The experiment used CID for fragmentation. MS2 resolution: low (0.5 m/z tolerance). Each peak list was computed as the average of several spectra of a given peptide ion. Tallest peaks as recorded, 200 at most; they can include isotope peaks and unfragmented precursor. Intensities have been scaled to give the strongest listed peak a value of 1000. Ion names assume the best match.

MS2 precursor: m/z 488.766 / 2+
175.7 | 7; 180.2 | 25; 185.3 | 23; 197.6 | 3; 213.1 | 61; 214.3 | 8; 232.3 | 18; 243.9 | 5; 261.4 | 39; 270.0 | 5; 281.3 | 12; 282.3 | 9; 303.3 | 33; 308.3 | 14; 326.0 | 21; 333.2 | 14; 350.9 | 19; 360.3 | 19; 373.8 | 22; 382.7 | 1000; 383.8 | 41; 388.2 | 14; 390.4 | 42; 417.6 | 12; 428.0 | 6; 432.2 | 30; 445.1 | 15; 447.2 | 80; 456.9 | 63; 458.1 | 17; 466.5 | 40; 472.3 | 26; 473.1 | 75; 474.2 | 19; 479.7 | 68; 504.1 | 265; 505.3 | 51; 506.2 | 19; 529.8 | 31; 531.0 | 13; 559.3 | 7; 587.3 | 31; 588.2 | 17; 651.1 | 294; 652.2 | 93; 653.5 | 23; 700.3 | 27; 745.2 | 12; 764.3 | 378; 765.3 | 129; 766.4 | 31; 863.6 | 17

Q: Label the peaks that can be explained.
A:
a(2)+: 185.3
b(2)+: 213.1
y(3)+: 303.3
y(8)++: 382.7
y(4)+: 390.4
y(9)++: 432.2
y(5)+: 447.2
b(4)+: 473.1
b(4)+ M+1: 474.2
parent-H2O++: 479.7
y(6)+: 504.1
y(6)+ M+1: 505.3
b(6)+: 587.3
y(7)+: 651.1
y(7)+ M+1: 652.2
y(8)+: 764.3
y(8)+ M+1: 765.3

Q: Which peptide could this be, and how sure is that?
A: LVIM[+15.9949]GGSAGR
Estimated probability: 99%

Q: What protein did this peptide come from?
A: Non-specific ribonucleoside hydrolase RihC (rihC, P22564), residues 146 to 155.

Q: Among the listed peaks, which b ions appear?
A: b2, b4 and b6.

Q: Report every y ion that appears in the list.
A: y3, y4, y5, y6, y7, y8 and y9.

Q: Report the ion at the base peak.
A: At m/z 382.7 the ion is y(8)++, which denotes the last 8 residues (IMGGSAGR), charge 2+.